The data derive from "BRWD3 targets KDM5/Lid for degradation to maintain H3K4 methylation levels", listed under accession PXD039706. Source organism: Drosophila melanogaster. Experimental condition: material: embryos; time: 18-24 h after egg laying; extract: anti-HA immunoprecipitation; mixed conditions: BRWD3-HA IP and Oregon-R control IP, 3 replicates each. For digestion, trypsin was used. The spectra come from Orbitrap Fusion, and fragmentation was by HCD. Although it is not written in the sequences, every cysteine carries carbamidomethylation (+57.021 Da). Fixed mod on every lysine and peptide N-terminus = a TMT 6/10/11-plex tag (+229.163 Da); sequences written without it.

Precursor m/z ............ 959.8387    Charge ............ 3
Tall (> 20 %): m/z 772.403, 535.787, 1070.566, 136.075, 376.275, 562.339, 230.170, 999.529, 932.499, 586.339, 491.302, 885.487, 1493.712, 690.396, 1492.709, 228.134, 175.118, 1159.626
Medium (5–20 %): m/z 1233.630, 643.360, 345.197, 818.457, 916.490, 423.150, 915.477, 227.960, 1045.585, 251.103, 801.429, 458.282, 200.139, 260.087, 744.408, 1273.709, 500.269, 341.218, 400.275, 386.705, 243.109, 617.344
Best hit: DLQGELNAYSGDILNLNQQADK
Match confidence: confident, 99%
Formula: C118[13C]8H203N31[15N]2O43 | Theoretical neutral mass: 2876.4922 Da | Precursor error: +0.7 ppm | Bonds covered: 18 of 21 | Protein match: Karst, isoform E (kst, A8JNJ6) | Position in protein: 806-827 | Protein's organism: Drosophila melanogaster | Observed mass: 2876.494 Da | Residues whose order the peaks leave open: S10-D12
Fragment assignments: 136.075 = imm(Y) | 200.139 = internal LN-CO | 228.134 = internal LN | 230.170 = cleaved tag | 243.109 = internal NQ | 251.103 = internal YS | 260.087 = internal SGD | 341.218 = internal ILN | 345.197 = b(1) | 376.275 = y(1) | 423.150 = internal YSGD | 458.282 = b(2) | 491.302 = y(2) | 562.339 = y(3) | 586.339 = b(3) | 643.360 = b(4) | 690.396 = y(4) | 744.408 = a(5) | 772.403 = b(5) | 801.429 = y(5)-NH3 | 818.457 = y(5) | 885.487 = b(6) | 915.477 = y(6)-NH3 | 932.499 = y(6) | 999.529 = b(7) | 1045.585 = y(7) | 1070.566 = b(8) | 1159.626 = y(8) | 1233.630 = b(9) | 1492.709 = b(12) | 1493.712 = b(12)+i